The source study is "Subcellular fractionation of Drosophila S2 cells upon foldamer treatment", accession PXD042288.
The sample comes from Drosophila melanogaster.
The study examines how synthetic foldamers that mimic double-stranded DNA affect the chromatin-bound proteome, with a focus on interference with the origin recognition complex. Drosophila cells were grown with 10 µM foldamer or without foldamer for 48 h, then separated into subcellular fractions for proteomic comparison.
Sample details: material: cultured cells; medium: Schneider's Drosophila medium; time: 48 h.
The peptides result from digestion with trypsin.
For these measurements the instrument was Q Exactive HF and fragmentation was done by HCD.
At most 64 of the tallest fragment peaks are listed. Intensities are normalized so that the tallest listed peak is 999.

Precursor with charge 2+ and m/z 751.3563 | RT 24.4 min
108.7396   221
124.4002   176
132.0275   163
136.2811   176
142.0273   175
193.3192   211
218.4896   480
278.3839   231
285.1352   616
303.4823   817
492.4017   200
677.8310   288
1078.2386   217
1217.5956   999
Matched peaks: y12 (1217.5956) | y13²⁺ +H (677.8310) | b2 +FH (285.1352)
Leading candidate: FHGEEAEDAGGVRK
Probability correct: 60%
Other contenders: another sequence or form, probability 40%
Measured neutral mass: 1500.698 Da